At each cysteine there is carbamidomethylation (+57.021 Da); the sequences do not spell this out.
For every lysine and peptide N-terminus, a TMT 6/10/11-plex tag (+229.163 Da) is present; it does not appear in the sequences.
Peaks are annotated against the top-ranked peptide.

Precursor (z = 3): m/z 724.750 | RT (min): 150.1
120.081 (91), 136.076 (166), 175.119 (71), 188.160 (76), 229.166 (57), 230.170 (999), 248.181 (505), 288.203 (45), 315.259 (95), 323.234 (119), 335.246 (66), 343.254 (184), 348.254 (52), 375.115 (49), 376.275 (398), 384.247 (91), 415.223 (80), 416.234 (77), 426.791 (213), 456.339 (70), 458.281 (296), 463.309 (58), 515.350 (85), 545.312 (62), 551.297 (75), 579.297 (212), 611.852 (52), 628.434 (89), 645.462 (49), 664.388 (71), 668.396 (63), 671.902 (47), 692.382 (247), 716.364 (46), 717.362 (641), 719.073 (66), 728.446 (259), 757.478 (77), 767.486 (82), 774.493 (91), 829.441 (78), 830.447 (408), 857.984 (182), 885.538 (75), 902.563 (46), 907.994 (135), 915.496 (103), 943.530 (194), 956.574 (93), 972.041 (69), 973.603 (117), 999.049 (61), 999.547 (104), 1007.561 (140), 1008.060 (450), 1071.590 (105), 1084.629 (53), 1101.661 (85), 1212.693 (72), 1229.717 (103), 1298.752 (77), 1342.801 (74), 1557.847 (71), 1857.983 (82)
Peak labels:
| m/z | ion |
|---|---|
| 376.275 | y1 +K |
| 645.462 | y3 +IR |
| 323.234 | y3++ |
| 902.563 | y5 +QE |
| 973.603 | y6 +A |
| 1101.661 | y7 +Q |
| 1229.717 | y8 +Q |
| 1342.801 | y9 +L |
| 671.902 | y9++ |
| 728.446 | y10++ +L |
| 857.984 | y13++ +SGD |
| 915.496 | y14++ +D |
| 343.254 | b1 +L |
| 458.281 | b2 +D |
| 545.312 | b3 +S |
| 717.362 | b5 +GD |
| 830.447 | b6 +L |
| 943.530 | b7 +L |
| 1071.590 | b8 +Q |
| 515.350 | y2-NH3 |
| 628.434 | y3-NH3 |
| 757.478 | y4-NH3 |
| 885.538 | y5-NH3 |
| 956.574 | y6-NH3 |
| 1084.629 | y7-NH3 |
| 1212.693 | y8-NH3 |
| 315.259 | a1 |
| 719.073 | prec-NH3+++ |
| 375.115 | internal-DSGD |
| 230.170 | cleaved tag |
Call: LDSGDLLQQAQEIRK (prob. 99%)
Chemical formula: C88[13C]8H164N24[15N]2O30; Monoisotopic mass: 2171.2316 Da; Intensity explained: 57%; Source protein: Nicotinate phosphoribosyltransferase (NAPRT, Q6XQN6); Residues: 319-333; Species: Homo sapiens; Measured neutral mass: 2171.228 Da

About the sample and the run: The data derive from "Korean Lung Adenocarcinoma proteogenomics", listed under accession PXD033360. Sample organism: Homo sapiens. Sample details: material: lung tissue; clinical group: never-smoker lung adenocarcinoma without EGFR or ALK alteration; extract: tryptic peptides, high-pH reversed-phase fraction, global proteome; fraction: 19. The sample was digested using trypsin. Data were collected with HCD fragmentation on Q Exactive.